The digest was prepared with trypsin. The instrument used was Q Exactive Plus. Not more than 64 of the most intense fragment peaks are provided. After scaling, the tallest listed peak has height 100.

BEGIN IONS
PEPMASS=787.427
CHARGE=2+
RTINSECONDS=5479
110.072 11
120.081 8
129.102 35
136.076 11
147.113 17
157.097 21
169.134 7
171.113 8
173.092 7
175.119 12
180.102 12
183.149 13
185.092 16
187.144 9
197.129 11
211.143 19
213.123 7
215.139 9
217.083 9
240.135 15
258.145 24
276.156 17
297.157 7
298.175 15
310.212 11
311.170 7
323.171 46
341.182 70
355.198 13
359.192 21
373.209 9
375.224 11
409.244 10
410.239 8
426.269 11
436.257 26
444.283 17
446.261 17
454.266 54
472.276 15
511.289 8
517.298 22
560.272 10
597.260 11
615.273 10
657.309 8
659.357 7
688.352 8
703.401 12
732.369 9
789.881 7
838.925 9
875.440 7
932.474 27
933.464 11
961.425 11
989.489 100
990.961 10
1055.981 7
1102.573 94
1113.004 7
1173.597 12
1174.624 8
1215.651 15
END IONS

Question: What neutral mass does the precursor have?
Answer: The expression (m/z − 1.00728) × 2 evaluates to 1572.839 Da.

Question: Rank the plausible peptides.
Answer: GVTTIIGGGDSVAAVEK (confident)

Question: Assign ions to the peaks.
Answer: 147.113 = y1+ +K, 276.156 = y2+ +E, 375.224 = y3+ +V, 446.261 = y4+ +A, 517.298 = y5+ +A, 703.401 = y7+ +SV, 875.440 = y9+ +GD, 932.474 = y10+ +G, 989.489 = y11+ +G, 1102.573 = y12+ +I, 1215.651 = y13+ +I, 157.097 = b2+ +GV, 258.145 = b3+ +T, 359.192 = b4+ +T, 472.276 = b5+ +I, 240.135 = b3-H2O+, 341.182 = b4-H2O+, 454.266 = b5-H2O+, 129.102 = a2+, 444.283 = a5+, 171.113 = internal IG, 187.144 = internal TI-CO, 197.129 = internal TI-H2O, 215.139 = internal TI

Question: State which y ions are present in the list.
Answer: y1, y2, y3, y4, y5, y7, y9, y10, y11, y12 and y13.

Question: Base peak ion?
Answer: It is y11+ at m/z 989.489: the last 11 residues (GGGDSVAAVEK), charge 1+.